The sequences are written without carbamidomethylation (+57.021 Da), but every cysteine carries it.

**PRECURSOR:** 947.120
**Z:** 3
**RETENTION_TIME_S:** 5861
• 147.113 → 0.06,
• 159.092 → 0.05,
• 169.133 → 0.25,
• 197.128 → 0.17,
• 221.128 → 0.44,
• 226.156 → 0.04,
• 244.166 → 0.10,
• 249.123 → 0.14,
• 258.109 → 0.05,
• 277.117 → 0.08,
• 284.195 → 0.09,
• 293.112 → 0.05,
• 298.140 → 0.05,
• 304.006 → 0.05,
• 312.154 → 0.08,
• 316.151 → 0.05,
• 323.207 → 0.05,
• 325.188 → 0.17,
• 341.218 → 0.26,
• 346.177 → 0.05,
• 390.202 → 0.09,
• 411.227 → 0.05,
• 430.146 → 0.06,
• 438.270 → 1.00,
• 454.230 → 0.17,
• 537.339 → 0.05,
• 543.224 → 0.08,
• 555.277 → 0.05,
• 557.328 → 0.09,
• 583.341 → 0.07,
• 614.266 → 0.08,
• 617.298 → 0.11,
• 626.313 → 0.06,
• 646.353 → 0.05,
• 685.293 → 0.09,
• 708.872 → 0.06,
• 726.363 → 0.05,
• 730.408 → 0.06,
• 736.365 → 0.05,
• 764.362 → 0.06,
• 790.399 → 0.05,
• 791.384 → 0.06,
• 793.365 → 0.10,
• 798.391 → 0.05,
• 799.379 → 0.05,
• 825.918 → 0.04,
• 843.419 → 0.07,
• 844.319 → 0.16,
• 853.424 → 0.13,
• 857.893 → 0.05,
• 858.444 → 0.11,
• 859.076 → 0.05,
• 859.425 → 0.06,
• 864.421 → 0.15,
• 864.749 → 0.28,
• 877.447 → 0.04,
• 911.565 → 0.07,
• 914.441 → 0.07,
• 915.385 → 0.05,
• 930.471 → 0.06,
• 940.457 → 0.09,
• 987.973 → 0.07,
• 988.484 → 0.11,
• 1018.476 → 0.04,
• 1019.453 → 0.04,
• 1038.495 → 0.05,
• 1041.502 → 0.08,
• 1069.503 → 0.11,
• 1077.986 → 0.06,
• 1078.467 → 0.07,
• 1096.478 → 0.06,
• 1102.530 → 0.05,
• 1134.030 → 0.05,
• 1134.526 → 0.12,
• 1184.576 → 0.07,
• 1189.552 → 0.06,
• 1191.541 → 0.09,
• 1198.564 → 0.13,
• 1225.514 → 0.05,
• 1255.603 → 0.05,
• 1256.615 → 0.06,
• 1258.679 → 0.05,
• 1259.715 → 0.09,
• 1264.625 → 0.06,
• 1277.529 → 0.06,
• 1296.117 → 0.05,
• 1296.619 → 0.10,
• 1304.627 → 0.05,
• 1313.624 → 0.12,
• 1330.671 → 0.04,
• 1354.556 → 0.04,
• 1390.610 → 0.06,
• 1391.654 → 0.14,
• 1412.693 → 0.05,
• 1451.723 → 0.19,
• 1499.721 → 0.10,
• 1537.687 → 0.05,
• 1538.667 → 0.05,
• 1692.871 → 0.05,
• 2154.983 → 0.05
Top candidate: TFPVQEYFLEDCIQM[Oxidation]THFVPPPK 0.99
Formula: C132H191N29O37S2
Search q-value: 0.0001
Protein: ATP-dependent RNA helicase A (DHX9, Q28141)
Peak labels: 438.27 y4 | 221.13 a2 | 341.22 y3 | 325.19 internal-PVQ | 454.23 internal-PVQE | 249.12 b2 | 1134.53 y18++ iso1 | 1069.50 y17++ | 244.17 y2 | 1296.62 y21++ iso1 | 1078.47 b17++ | 987.97 y16++ | 914.44 y15++ | 1189.55 y19-NH3++ | 764.36 internal-PVQEYF | 147.11 y1 | 1134.03 y18++ | 323.21 y3-H2O | 537.34 y5 | 857.89 y14++ | 346.18 b3 | 1296.12 y21++ | 226.16 y2-H2O
Probable second peptide in the scan: EFLLSLDDAVDETEAVK, 2+, precursor 947.47. Ions: 277.12 b2 | 390.20 b3 | 1191.54 y11 | 1304.63 y12 | 1391.65 y13

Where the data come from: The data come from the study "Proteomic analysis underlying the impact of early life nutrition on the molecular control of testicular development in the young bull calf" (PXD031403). Sample organism: Bos taurus. Experimental condition: material: testes parenchyma. Protein cleavage by trypsin. Instrument: Q Exactive (fragmentation by HCD).